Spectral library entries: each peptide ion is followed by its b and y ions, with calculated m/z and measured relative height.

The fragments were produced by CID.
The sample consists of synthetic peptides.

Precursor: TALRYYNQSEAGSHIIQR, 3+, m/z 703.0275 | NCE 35
265.1765	1	y4^2
286.1761	4	b3
303.1739	15	b5^2
303.1775	15	y2
333.7059	27	y5^2
377.2219	17	y6^2
405.7327	24	y7^2
416.2616	61	y3
441.2512	68	y8^2
441.7271	68	b7^2
442.2773	19	b4
505.7563	27	b8^2
505.7725	27	y9^2
529.3456	65	y4
549.2723	24	b9^2
549.2885	24	y10^2
605.3406	46	b5
613.3178	14	y11^2
613.7936	14	b10^2
649.3122	11	b11^2
666.4045	54	y5
670.3393	17	y12^2
677.8229	6	b12^2
721.3389	2	b13^2
751.8710	4	y13^2
753.4366	31	y6
768.4039	29	b6
789.8684	24	b14^2
810.4581	100	y7
833.4026	19	y14^2
846.4105	46	b15^2
881.4952	71	y8
882.4468	66	b7
902.9525	41	b16^2
911.4532	9	y15^2
966.9818	37	b17^2
967.9952	29	y16^2
1003.5137	2	y17^2
1010.5054	62	b8
1010.5378	62	y9
1097.5375	39	b9
1097.5698	39	y10
1225.6284	2	y11
1226.5801	30	b10
1297.6172	9	b11
1354.6385	7	b12
1441.6707	10	b13

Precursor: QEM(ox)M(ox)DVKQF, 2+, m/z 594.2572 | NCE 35
166.0863	1	y1
258.1085	5	b2
261.1577	1	y4^2
294.1448	32	y2
405.1439	22	b3
422.2398	100	y3
447.6884	12	b7^2
465.7066	11	y7^2
511.7177	31	b8^2
521.3082	39	y4
530.2279	2	y8^2
552.1793	2	b4
636.3351	7	y5
667.2062	16	b5
766.2746	44	b6
783.3705	10	y6
894.3696	33	b7
930.4059	9	y7
1022.4282	1	b8
1059.4485	1	y8

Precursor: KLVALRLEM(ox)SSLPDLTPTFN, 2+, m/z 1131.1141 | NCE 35
341.2547	1	b3
381.1768	1	y3
412.2918	1	b4
478.2296	29	y4
525.3759	1	b5
579.2773	12	y5
579.3392	12	b10^2
622.8552	1	b11^2
679.3972	2	b12^2
681.4770	2	b6
692.3614	2	y6
727.9236	1	b13^2
785.4371	2	b14^2
794.5611	2	b7
807.3883	1	y7
841.9791	7	b15^2
892.5029	21	b16^2
904.4411	49	y8
923.6036	8	b8
925.4719	1	y16^2
941.0294	2	b17^2
960.9904	1	y17^2
991.5532	8	b18^2
1010.5246	1	y18^2
1017.5251	7	y9
1065.0874	24	b19^2
1070.6390	7	b9
1104.5571	5	y10
1157.6711	3	b10
1191.5892	2	y11
1244.7031	7	b11
1338.6246	2	y12
1357.7872	100	b12
1454.8400	2	b13
1467.6672	1	y13
1569.8669	14	b14
1580.7512	1	y14
1682.9509	23	b15
1736.8524	1	y15
1783.9987	40	b16
1849.9364	1	y16
1920.9735	1	y17
1982.0991	1	b18

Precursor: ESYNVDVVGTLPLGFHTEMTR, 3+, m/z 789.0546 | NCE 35
276.1666	1	y2
380.1452	1	b3
387.6818	1	y6^2
407.2071	1	y3
461.2160	1	y7^2
489.7267	1	y8^2
494.1881	1	b4
536.2497	1	y4
546.2687	1	y9^2
593.2566	5	b5
594.7952	18	y10^2
637.2974	1	y5
651.3372	9	y11^2
701.8610	9	y12^2
708.2835	1	b6
730.3718	72	y13^2
774.3563	2	y6
779.9059	61	y14^2
807.3519	2	b7
829.4402	16	y15^2
864.9332	1	b16^2
886.9536	100	y16^2
906.4203	3	b8
915.4570	1	b17^2
921.4247	1	y7
936.4879	16	y17^2
963.4418	1	b9
978.4462	1	y8
979.9783	1	b18^2
993.5093	11	y18^2
1045.4987	1	b19^2
1064.4895	1	b10
1075.0410	7	y19^2
1091.5303	1	y9
1118.5570	1	y20^2
1177.5735	1	b11
1188.5830	4	y10
1274.6263	1	b12
1301.6671	1	y11
1459.7362	1	y13

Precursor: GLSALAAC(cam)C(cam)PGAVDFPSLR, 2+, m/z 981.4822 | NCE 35
288.2030	3	y2
329.1819	2	b4
375.2350	26	y3
442.2660	7	b5
472.2878	52	y4
481.2587	1	y9^2
513.3031	11	b6
584.3402	9	b7
619.3562	54	y5
689.8157	6	y12^2
725.3343	3	y13^2
734.3832	44	y6
744.3709	14	b8
760.8528	6	y14^2
817.3949	9	y15^2
833.4516	42	y7
896.4294	12	y17^2
904.4016	56	b9
904.4887	56	y8
952.9715	40	y18^2
961.5101	7	y9
1001.4543	7	b10
1058.4757	100	b11
1058.5629	100	y10
1129.5128	28	b12
1218.5936	63	y11
1228.5813	27	b13
1343.6083	28	b14
1378.6243	45	y12
1449.6614	54	y13
1490.6766	38	b15
1520.6985	22	y14
1587.7294	16	b16
1633.7825	2	y15
1674.7615	3	b17
1787.8455	11	b18

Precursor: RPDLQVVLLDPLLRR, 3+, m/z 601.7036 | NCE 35
175.1190	2	y1
185.0977	1	b3^2
222.6557	1	y3^2
254.1611	4	b2
279.1977	1	y4^2
305.6690	1	b5^2
327.7241	100	y5^2
331.2201	1	y2
355.2032	1	b6^2
369.1881	5	b3
385.2376	2	y6^2
404.7374	2	b7^2
441.7796	1	y7^2
444.3041	3	y3
461.2794	2	b8^2
482.2722	1	b4
498.3217	5	y8^2
517.8215	1	b9^2
547.8558	1	y9^2
557.3882	3	y4
575.3350	1	b10^2
610.3307	2	b5
623.8613	1	b11^2
654.4410	10	y5
661.4194	1	y11^2
680.4034	1	b12^2
709.3992	5	b6
717.9614	20	y12^2
736.9454	1	b13^2
769.4679	2	y6
775.4749	10	y13^2
808.4676	6	b7
814.9960	7	b14^2
824.0012	12	y14^2
882.5519	1	y7
921.5516	3	b8
995.6360	1	y8
1034.6357	1	b9
1094.7045	1	y9
1149.6626	31	b10
1359.7994	1	b12
1472.8835	1	b13
1549.9424	1	y13

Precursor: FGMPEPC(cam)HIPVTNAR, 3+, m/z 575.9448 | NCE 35
175.1190	1	y1
205.0972	6	b2
231.1270	1	y4^2
246.1561	1	y2
280.6612	1	y5^2
329.1876	14	y6^2
336.1376	12	b3
360.1990	1	y3
385.7296	1	y7^2
433.1904	2	b4
454.2591	1	y8^2
461.2467	5	y4
478.6913	1	b8^2
534.2744	1	y9^2
535.2333	13	b9^2
560.3151	3	y5
562.2330	6	b5
582.8008	4	y10^2
583.7597	1	b10^2
633.2939	1	b11^2
647.3221	3	y11^2
657.3679	20	y6
659.2858	2	b6
695.8484	100	y12^2
740.8392	3	b13^2
761.3687	10	y13^2
770.4519	1	y7
776.3578	1	b14^2
789.8794	12	y14^2
819.3164	1	b7
907.5108	1	y8
956.3753	1	b8
1069.4594	2	b9
1164.5942	1	y10
1166.5122	1	b10